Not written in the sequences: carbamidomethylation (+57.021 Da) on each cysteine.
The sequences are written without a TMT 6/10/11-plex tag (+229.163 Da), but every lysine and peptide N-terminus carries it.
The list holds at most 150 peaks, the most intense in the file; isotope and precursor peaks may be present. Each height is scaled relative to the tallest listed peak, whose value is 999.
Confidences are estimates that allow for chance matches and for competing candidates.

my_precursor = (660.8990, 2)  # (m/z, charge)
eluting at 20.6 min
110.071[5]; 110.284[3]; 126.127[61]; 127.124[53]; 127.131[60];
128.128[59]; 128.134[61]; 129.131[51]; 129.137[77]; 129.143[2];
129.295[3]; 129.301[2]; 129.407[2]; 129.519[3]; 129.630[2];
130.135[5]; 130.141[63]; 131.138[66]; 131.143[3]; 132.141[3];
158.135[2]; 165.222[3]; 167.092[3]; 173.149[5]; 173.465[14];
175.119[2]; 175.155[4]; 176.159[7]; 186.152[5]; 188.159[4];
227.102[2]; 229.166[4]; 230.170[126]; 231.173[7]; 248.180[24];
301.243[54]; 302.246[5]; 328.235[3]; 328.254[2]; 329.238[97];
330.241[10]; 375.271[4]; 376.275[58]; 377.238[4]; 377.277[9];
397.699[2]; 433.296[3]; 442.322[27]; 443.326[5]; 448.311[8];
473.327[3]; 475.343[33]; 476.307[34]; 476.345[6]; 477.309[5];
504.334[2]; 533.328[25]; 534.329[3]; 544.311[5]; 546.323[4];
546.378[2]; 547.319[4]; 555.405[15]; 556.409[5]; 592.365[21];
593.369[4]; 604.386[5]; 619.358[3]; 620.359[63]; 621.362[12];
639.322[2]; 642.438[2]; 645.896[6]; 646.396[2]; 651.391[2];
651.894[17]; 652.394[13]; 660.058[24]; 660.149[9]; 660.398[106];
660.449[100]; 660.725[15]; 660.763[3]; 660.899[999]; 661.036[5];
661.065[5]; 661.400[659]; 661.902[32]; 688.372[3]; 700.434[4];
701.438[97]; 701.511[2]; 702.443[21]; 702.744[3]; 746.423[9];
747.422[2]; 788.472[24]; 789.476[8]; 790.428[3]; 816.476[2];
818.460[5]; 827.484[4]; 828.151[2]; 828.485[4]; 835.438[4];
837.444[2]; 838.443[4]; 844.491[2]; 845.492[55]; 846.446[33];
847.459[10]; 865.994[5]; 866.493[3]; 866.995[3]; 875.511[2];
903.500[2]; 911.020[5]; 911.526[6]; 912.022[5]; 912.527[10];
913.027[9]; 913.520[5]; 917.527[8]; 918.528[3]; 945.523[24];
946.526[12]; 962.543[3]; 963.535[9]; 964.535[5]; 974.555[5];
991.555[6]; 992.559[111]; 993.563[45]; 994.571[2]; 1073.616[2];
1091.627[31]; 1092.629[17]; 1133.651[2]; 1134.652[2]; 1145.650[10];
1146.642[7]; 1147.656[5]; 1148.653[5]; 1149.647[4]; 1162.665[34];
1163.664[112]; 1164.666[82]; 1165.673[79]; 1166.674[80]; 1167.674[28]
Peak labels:
- 376.28: y(1) +K
- 475.34: y(2) +V
- 604.39: y(3) +E
- 701.44: y(4) +P
- 788.47: y(5) +S
- 845.49: y(6) +G
- 992.56: y(7) +F
- 329.24: b(1) +V
- 476.31: b(2) +F
- 533.33: b(3) +G
- 620.36: b(4) +S
- 945.52: b(7) +PEV
- 827.48: y(6)-H2O
- 974.56: y(7)-H2O
- 301.24: a(1)
- 448.31: a(2)
- 592.37: a(4)
- 917.53: a(7)
- 651.89: precursor-H2O^2+
- 660.90: precursor^2+
- 227.10: internal PE
- 230.17: tag ion
- 126.13: reporter ion
- 127.12: reporter ion
- 127.13: reporter ion
- 128.13: reporter ion
- 128.13: reporter ion
- 129.13: reporter ion
- 129.14: reporter ion
- 129.14: reporter ion
- 130.14: reporter ion
- 130.14: reporter ion
- 131.14: reporter ion
- 131.14: reporter ion
- 132.14: reporter ion M+1
- 231.17: tag ion M+1
- 302.25: a(1) M+1
- 330.24: b(1) M+1
- 377.28: y(1) M+1
- 476.35: y(2) M+1
- 477.31: b(2) M+1
- 534.33: b(3) M+1
- 593.37: a(4) M+1
- 621.36: b(4) M+1
- 652.39: precursor-H2O^2+ M+1
- 661.40: precursor^2+ M+1
- 661.90: precursor^2+ M+2
- 702.44: y(4) M+1
- 789.48: y(5) M+1
- 918.53: a(7) M+1
- 946.53: b(7) M+1
- 993.56: y(7) M+1
- 994.57: y(7) M+2
Leading candidate: VFGSPEVK, probability 99%
Modified residues: only the fixed ones
Formula: C56[13C]8H103N11[15N]2O16
Error: -1.5 ppm
Share of listed intensity explained: 74%
Bonds covered: 7 of 7
Source protein: Chitin synthase (CTHT_0062640, G0SE66)
Protein positions: 783-790
Taxon: Chaetomium thermophilum
Measured neutral mass: 1319.783 Da
Residues the ladder does not order: none

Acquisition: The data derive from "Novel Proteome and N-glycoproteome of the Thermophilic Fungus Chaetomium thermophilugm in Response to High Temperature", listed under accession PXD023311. In terms of species, the sample is from Thermochaetoides thermophila. The sample: strain: CGMCC 3.17990; material: mycelium; medium: CCM medium; time: 3 days growth; temperature: 30, 50 and 55 °C mixed in one TMT set; fraction: 9. The enzyme used for digestion was trypsin. How were the spectra acquired? On Q Exactive Plus, using HCD.